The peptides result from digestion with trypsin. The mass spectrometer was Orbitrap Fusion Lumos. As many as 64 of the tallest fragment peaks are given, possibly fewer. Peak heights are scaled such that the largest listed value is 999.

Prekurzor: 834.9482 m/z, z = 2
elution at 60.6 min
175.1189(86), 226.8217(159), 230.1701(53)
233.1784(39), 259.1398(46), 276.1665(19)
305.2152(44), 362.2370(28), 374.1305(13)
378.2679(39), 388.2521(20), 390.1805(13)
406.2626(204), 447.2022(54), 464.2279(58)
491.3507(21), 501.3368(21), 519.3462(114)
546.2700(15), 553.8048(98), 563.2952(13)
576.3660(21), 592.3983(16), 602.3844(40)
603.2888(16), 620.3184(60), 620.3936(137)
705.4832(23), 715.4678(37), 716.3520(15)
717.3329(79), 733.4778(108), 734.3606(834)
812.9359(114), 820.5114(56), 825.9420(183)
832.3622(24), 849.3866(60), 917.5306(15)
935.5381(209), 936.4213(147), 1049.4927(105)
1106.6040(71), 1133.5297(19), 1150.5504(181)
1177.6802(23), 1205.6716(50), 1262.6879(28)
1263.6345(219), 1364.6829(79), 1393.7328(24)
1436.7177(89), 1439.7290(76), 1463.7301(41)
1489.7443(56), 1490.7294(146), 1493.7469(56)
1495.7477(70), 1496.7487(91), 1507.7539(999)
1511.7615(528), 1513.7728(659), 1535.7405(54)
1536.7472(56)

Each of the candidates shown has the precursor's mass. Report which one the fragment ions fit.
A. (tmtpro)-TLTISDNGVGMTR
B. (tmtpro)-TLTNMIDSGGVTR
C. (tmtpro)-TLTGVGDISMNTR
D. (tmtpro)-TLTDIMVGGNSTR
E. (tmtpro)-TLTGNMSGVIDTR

Option A: (tmtpro)-TLTISDNGVGMTR.

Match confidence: almost certain
Assignments:
- y1+, 175.1189
- y2+, 276.1665
- y4+, 464.2279
- y5+, 563.2952
- y6+, 620.3184
- y7+, 734.3606
- y8+, 849.3866
- y9+, 936.4213
- y11+, 1150.5504
- y12+, 1263.6345
- b1+, 406.2626
- b2+, 519.3462
- b3+, 620.3936
- b4+, 733.4778
- b5+, 820.5114
- b6+, 935.5381
- b8+, 1106.6040
- b9+, 1205.6716
- b10+, 1262.6879
- b11+, 1393.7328
- y2-NH3+, 259.1398
- y3-NH3+, 390.1805
- y4-NH3+, 447.2022
- y5-NH3+, 546.2700
- y6-NH3+, 603.2888
- y7-H2O+, 716.3520
- y7-NH3+, 717.3329
- y8-NH3+, 832.3622
- y11-NH3+, 1133.5297
- b2-H2O+, 501.3368
- b3-H2O+, 602.3844
- b4-H2O+, 715.4678
- b6-H2O+, 917.5306
- a1+, 378.2679
- a2+, 491.3507
- a3+, 592.3983
- a4+, 705.4832
- a9+, 1177.6802
- p-H2O++, 825.9420
- int SDNG, 374.1305
- cleaved tag, 305.2152